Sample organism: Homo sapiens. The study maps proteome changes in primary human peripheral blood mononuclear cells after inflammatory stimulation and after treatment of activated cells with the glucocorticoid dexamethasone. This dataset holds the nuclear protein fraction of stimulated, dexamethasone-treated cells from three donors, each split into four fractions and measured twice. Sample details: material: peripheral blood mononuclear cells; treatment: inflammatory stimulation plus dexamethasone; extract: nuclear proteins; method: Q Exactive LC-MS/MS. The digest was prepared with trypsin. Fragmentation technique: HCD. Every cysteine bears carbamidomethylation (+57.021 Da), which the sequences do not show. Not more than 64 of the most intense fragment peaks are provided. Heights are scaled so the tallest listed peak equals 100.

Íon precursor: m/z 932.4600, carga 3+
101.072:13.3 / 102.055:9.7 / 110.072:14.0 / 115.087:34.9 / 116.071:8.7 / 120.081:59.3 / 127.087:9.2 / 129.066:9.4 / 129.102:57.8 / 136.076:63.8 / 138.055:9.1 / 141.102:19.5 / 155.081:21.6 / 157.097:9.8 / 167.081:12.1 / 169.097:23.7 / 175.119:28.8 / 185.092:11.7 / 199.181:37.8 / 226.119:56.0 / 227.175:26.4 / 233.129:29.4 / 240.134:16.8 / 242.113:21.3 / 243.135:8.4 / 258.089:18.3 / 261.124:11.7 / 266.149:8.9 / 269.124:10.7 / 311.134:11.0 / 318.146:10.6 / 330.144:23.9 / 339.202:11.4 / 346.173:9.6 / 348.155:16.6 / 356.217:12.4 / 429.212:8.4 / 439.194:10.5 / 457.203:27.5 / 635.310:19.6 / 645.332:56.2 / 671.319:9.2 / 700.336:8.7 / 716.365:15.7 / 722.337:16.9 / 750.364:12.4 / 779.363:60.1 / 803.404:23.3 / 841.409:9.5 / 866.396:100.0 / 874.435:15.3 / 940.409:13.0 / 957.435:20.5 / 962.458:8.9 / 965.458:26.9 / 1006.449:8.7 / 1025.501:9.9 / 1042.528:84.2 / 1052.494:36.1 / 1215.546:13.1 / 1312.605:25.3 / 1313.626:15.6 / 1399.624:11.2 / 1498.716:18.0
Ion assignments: y1 +R 175.119, y7 635.310, y8 +S 722.337, y9 +G 779.363, y10 +S 866.396, y11 +V 965.458, y12 +S 1052.494, y13 +Y 1215.546, y14 +P 1312.605, y15 +S 1399.624, y15++ 700.336, b2 +LL 227.175, b3 +E 356.217, a2 199.181, int YSP-H2O 330.144, int YSP 348.155, Q immonium 101.072, E immonium 102.055, Y immonium 136.076
Match: LLEAAAQSTKGYYSPYSVSGSGSTAGSR (0.90)
Elemental formula: C120H187N33O44
Calculated mass: 2794.3410 Da
Precursor error: +6.2 ppm
Explained intensity: 38%
Measured neutral mass: 2794.358 Da
Order not shown by the fragments: A4-Y13, G22-S27